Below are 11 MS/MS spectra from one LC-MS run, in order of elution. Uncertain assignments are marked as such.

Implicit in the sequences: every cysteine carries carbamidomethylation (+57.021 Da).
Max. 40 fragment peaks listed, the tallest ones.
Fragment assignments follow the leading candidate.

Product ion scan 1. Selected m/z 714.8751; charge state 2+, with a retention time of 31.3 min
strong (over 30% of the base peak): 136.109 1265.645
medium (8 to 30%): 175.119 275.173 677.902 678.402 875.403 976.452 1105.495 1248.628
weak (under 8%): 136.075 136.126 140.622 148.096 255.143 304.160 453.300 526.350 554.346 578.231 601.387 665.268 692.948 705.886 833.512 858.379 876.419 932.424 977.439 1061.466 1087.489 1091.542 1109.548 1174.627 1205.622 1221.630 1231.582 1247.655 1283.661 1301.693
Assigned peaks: 175.119 -> y1 | 304.160 -> y2 | 578.231 -> y4 | 665.268 -> y5 | 875.403 -> y7 | 976.452 -> y8 | 1105.495 -> y9 | 1265.645 -> y10 | 453.300 -> b3 | 554.346 -> b4 | 858.379 -> y7-NH3 | 1087.489 -> y9-H2O | 1248.628 -> y10-NH3 | 833.512 -> b7-H2O | 136.109 -> a1 | 526.350 -> a4
Call: (me2+4)-MK(me2+4)ETPLSNCER (confidence 90%)
Monoisotopic mass: 1427.7352 Da

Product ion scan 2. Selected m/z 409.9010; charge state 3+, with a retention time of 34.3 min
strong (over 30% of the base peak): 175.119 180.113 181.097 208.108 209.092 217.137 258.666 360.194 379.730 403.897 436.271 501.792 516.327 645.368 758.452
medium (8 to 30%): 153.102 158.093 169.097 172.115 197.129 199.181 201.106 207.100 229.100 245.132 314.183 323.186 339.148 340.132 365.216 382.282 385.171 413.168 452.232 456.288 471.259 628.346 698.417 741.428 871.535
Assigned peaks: 175.119 -> y1 | 516.327 -> y4 | 258.666 -> y4^2+ | 645.368 -> y5 | 323.186 -> y5^2+ | 758.452 -> y6 | 379.730 -> y6^2+ | 871.535 -> y7 | 436.271 -> y7^2+ | 501.792 -> y8^2+ | 158.093 -> y1-NH3 | 628.346 -> y5-NH3 | 314.183 -> y5-H2O^2+ | 741.428 -> y6-NH3 | 208.108 -> b2-H2O | 209.092 -> b2-NH3 | 339.148 -> b3-H2O | 340.132 -> b3-NH3 | 452.232 -> b4-H2O | 403.897 -> precursor-H2O^3+ | 201.106 -> int(PM-CO) | 217.137 -> int(MI-CO) | 229.100 -> int(PM) | 245.132 -> int(MI) | 471.259 -> int(EK(me2)GQ)
Call: QPMILEK(me2)GQR (confidence 90%)
Monoisotopic mass: 1226.6805 Da

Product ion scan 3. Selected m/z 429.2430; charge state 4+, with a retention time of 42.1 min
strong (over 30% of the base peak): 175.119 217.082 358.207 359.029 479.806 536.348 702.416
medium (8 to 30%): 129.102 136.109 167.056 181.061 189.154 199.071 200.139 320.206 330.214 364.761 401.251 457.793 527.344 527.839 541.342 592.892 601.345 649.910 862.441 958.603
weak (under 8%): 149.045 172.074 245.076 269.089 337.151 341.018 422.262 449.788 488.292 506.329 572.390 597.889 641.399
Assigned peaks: 175.119 -> y1 | 572.390 -> y4 | 364.761 -> y5^2+ | 958.603 -> y7 | 479.806 -> y7^2+ | 320.206 -> y7^3+ | 536.348 -> y8^2+ | 592.892 -> y9^2+ | 649.910 -> y10^2+ | 245.076 -> b2 | 527.344 -> y8-H2O^2+ | 527.839 -> y8-NH3^2+ | 641.399 -> y10-NH3^2+ | 217.082 -> a2 | 172.074 -> int(GN)
Call: DEGNNLLTEK(me2)QK(me2)LR (confidence 90%)
Monoisotopic mass: 1712.9421 Da

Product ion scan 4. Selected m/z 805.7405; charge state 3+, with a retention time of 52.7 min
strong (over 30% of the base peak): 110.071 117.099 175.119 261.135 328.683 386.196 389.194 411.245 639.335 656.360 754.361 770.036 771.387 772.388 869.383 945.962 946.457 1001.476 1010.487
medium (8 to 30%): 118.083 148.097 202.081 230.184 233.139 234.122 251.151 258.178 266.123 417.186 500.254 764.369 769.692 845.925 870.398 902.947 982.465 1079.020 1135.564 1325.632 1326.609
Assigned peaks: 175.119 -> y1 | 656.360 -> y5 | 328.683 -> y5^2+ | 771.387 -> y6 | 386.196 -> y6^2+ | 500.254 -> y8^2+ | 945.962 -> y17^2+ | 411.245 -> y3-NH3 | 639.335 -> y5-NH3 | 754.361 -> y6-NH3 | 869.383 -> y7-NH3 | 982.465 -> y8-NH3 | 1325.632 -> y12-NH3 | 1001.476 -> y18-NH3^2+ | 202.081 -> int(SN) | 251.151 -> int(LH) | 266.123 -> int(HQ) | 110.071 -> H immonium | 946.457 -> y17^2+ iso1
Call: (me2+4)-NLHQSNFSLSGAQIDDNNPRR (confidence 40%); or something else (confidence 60%)

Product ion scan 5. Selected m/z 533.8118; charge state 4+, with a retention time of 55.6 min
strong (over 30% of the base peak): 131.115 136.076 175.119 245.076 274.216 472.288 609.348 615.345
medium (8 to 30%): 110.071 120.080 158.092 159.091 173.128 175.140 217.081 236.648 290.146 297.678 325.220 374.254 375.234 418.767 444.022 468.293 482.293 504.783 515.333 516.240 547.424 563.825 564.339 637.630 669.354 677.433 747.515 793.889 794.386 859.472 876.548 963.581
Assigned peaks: 175.119 -> y1 | 547.424 -> y4 | 274.216 -> y4^2+ | 374.254 -> y6^2+ | 876.548 -> y7 | 963.581 -> y8 | 482.293 -> y8^2+ | 563.825 -> y9^2+ | 158.092 -> y1-NH3 | 669.354 -> y11-NH3^2+ | 136.076 -> Y immonium
Call: (me2+4)-QMK(me2+4)NIVNNYSEAEIK(me2+4)VR (confidence 40%); or something else (confidence 60%)

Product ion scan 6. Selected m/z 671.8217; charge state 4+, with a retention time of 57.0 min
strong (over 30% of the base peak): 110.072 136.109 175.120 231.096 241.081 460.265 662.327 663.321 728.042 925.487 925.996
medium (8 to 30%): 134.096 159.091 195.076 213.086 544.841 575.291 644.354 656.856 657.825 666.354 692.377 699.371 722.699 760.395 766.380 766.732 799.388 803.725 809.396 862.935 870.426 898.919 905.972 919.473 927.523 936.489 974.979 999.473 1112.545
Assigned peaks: 175.120 -> y1 | 460.265 -> y3 | 575.291 -> y4 | 662.327 -> y5 | 799.388 -> y6 | 870.426 -> y7 | 999.473 -> y8 | 1112.545 -> y9 | 905.972 -> y14^2+ | 666.354 -> y15^3+ | 728.042 -> y17^3+ | 766.380 -> y18^3+ | 809.396 -> y19^3+ | 241.081 -> b2-H2O | 898.919 -> b14-H2O^2+ | 231.096 -> a2 | 110.072 -> H immonium | 159.091 -> W immonium
Call: EEEDGQWK(me2)EEQK(me2)LEAHSDWVR (confidence 85%); or something else (confidence 15%)
Monoisotopic mass: 2683.2514 Da

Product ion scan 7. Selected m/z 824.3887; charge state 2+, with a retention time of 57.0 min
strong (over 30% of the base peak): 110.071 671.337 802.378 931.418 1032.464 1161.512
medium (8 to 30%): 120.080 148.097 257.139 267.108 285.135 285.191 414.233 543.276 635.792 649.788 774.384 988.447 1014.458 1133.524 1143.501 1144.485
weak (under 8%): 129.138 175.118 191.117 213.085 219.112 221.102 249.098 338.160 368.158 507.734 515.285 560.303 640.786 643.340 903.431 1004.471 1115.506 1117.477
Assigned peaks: 285.191 -> b2 | 414.233 -> b3 | 543.276 -> b4 | 671.337 -> b5 | 802.378 -> b6 | 931.418 -> b7 | 1032.464 -> b8 | 1161.512 -> b9 | 649.788 -> b10^2+ | 1014.458 -> b8-H2O | 507.734 -> b8-H2O^2+ | 1143.501 -> b9-H2O | 1144.485 -> b9-NH3 | 640.786 -> b10-H2O^2+ | 129.138 -> a1 | 515.285 -> a4 | 643.340 -> a5 | 774.384 -> a6 | 1004.471 -> a8 | 191.117 -> int(FA-CO) | 219.112 -> int(FA) | 249.098 -> int(EH-H2O) | 257.139 -> int(HF-CO) | 267.108 -> int(EH) | 285.135 -> int(HF) | 368.158 -> int(TEH) | 110.071 -> H immonium | 120.080 -> F immonium
Call: K(me2)QEEQMETEHFAL (confidence 50%); or (me2)-KQEEQMETEHFAL (confidence 40%)

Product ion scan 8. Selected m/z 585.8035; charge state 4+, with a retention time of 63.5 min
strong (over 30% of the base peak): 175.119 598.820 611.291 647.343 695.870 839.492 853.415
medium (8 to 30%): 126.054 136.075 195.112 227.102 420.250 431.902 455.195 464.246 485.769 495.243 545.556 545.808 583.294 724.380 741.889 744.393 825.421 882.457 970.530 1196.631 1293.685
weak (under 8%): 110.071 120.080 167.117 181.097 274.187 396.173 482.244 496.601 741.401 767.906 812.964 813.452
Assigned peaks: 175.119 -> y1 | 839.492 -> y6 | 420.250 -> y6^2+ | 970.530 -> y7 | 485.769 -> y7^2+ | 1196.631 -> y9 | 598.820 -> y9^2+ | 1293.685 -> y10 | 647.343 -> y10^2+ | 431.902 -> y10^3+ | 695.870 -> y11^2+ | 464.246 -> y11^3+ | 744.393 -> y12^2+ | 496.601 -> y12^3+ | 482.244 -> b5 | 611.291 -> b6 | 724.380 -> b7 | 853.415 -> b8 | 583.294 -> a6 | 825.421 -> a8 | 167.117 -> int(PP-CO) | 195.112 -> int(PP) | 227.102 -> int(EP) | 455.195 -> int(PPEM)
Call: GGRPNEIEPPPPEMPPWQK(me2)R (confidence 85%); or something else (confidence 15%)
Monoisotopic mass: 2339.1845 Da

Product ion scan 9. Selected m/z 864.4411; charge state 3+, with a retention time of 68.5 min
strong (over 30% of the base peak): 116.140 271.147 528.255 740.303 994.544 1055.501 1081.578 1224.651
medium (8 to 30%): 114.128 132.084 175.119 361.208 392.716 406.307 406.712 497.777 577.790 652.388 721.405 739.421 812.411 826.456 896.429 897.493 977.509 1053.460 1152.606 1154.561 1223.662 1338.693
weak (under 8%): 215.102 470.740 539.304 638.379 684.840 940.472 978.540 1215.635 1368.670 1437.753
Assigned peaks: 175.119 -> y1 | 539.304 -> y4 | 638.379 -> y5 | 739.421 -> y6 | 826.456 -> y7 | 897.493 -> y8 | 994.544 -> y9 | 497.777 -> y9^2+ | 1081.578 -> y10 | 1152.606 -> y11 | 1223.662 -> y12 | 1338.693 -> y13 | 1437.753 -> y14 | 652.388 -> b6 | 812.411 -> b7 | 406.712 -> b7^2+ | 940.472 -> b9 | 470.740 -> b9^2+ | 1055.501 -> b10 | 528.255 -> b10^2+ | 1154.561 -> b11 | 577.790 -> b11^2+ | 1368.670 -> b13 | 684.840 -> b13^2+ | 721.405 -> y6-H2O | 361.208 -> y6-H2O^2+ | 977.509 -> y9-NH3 | 132.084 -> a1 | 215.102 -> int(DV)
Call: (me2)-MK(me2)PPAACAGDVVDAASPASTVNHLR (confidence 90%)
Monoisotopic mass: 2590.2996 Da

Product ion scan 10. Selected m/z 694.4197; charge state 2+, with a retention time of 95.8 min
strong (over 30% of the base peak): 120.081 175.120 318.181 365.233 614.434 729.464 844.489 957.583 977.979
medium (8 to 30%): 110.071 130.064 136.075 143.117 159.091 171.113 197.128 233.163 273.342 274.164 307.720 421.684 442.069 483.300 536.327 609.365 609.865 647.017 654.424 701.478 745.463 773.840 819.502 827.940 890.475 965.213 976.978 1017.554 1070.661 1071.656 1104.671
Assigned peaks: 175.120 -> y1 | 614.434 -> y5 | 729.464 -> y6 | 365.233 -> y6^2+ | 844.489 -> y7 | 957.583 -> y8 | 1070.661 -> y9 | 609.365 -> y10^2+ | 171.113 -> b2 | 318.181 -> b3 | 143.117 -> a2 | 120.081 -> F immonium | 1071.656 -> y9 iso1
Call: GLFIIDDK(me2)GILR (confidence 85%); or something else (confidence 15%)
Monoisotopic mass: 1386.8235 Da

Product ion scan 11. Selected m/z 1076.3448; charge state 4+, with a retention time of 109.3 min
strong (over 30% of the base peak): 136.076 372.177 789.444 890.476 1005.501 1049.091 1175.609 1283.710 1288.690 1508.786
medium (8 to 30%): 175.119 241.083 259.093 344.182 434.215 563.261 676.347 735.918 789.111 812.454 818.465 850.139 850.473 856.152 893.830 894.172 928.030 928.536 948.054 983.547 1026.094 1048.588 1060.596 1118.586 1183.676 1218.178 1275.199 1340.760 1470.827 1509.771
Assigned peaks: 175.119 -> y1 | 434.215 -> y3 | 563.261 -> y4 | 676.347 -> y5 | 890.476 -> y7 | 1005.501 -> y8 | 1118.586 -> y9 | 1175.609 -> y10 | 1288.690 -> y11 | 1508.786 -> y13 | 1340.760 -> b12-NH3 | 136.076 -> Y immonium
Call: (me2)-SELVPEPRPK(me2)PAVPM(ox)K(me2)PVSINSNLLGYIGIDTIIEQMR (confidence 40%); or something else (confidence 60%)

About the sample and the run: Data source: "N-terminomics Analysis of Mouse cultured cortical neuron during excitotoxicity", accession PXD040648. The sample analysed here came from Mus musculus. Experimental condition: strain: C57BL/6; material: primary cortical neurons (embryonic, 7 days in vitro); medium: neurobasal medium with B27; extract: N-terminal peptide enrichment (TAILS); fraction: fraction 2. Proteins were proteolysed with trypsin. Note that the data were acquired on LTQ Orbitrap with HCD fragmentation.